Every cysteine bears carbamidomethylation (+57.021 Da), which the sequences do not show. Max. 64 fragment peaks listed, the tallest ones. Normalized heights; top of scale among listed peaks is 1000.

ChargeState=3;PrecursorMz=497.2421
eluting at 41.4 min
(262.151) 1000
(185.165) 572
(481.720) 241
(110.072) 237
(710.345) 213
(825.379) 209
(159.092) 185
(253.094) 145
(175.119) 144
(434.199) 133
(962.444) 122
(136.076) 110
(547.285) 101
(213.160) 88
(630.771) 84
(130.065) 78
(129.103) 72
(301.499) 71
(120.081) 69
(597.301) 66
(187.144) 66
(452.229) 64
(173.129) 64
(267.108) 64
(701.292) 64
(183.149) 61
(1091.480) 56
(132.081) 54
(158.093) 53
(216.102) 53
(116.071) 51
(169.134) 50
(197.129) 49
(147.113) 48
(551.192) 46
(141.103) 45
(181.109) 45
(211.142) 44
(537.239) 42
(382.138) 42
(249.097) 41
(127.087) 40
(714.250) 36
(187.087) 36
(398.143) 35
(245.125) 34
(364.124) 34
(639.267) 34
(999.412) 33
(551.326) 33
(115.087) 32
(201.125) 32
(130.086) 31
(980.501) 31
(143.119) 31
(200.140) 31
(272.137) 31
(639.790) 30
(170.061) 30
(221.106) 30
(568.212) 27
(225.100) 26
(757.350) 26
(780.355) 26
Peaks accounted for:
y1 +R: 175.119
y2 +S: 262.151
y4 +GD: 434.199
y5 +L: 547.285
y6 +Y: 710.345
y7 +D: 825.379
y8 +H: 962.444
y8++: 481.720
y9 +E: 1091.480
b2 +LV: 213.160
y1-NH3: 158.093
y2-NH3: 245.125
y9-H2O++: 537.239
y10-NH3++: 630.771
a2: 185.165
int. HD-CO: 225.100
int. EH-H2O: 249.097
int. HD: 253.094
int. EH: 267.108
int. EHD-H2O: 364.124
int. EHD: 382.138
int. WEHD: 568.212
immonium H: 110.072
immonium Y: 136.076
immonium W: 159.092
Top hit: LVWEHDYLGDSR 0.99
PTMs: none | Chemical formula: C67H96N18O21 | Intensity explained: 69% | Bonds covered: 9 of 11 | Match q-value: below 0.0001 | Protein's organism: Streptomyces peucetius

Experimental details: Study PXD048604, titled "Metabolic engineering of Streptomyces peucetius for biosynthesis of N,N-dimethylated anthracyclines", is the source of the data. Organism of origin: Streptomyces peucetius subsp. caesius. Cleavage enzyme: trypsin. Which instrument and fragmentation? Q Exactive HF and HCD.